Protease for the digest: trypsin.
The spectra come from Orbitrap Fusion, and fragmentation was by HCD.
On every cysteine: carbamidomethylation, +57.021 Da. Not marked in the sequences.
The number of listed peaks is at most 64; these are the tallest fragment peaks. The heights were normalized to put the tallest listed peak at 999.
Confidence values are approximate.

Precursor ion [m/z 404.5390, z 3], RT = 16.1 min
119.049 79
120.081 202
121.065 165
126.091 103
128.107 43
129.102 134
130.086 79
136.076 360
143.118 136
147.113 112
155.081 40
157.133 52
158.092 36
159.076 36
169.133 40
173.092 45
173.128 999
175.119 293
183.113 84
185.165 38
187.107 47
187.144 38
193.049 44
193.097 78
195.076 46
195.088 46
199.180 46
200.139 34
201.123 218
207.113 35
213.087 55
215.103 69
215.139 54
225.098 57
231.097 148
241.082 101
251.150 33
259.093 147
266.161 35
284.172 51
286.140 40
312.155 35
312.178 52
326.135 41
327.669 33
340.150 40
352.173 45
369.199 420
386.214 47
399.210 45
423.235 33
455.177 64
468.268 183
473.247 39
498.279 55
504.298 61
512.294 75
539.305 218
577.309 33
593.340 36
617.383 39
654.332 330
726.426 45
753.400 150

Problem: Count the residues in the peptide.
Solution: Number of residues: 11.

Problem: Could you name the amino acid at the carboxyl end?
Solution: Arginine, written R.

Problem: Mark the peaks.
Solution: 175.119 y1; 312.178 y2; 369.199 y3; 468.268 y4; 539.305 y5; 654.332 y6; 327.669 y6++; 201.123 b2; 158.092 y1-NH3; 352.173 y3-NH3; 183.113 b2-H2O; 173.128 a2; 195.088 int. GH; 286.140 int. DAV

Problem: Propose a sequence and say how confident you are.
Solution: SLDEIDAVGHR
Probability correct: 0.99
Lower-ranked matches: none found

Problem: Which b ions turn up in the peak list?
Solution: b2.

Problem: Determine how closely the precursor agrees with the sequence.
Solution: Against the calculated m/z of 404.5387, the error is +0.8 ppm.

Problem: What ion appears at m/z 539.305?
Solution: The signal at m/z 539.305 is annotated y5: the last 5 residues (AVGHR), charge 1+.

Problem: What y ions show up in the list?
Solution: y1, y2, y3, y4, y5 and y6.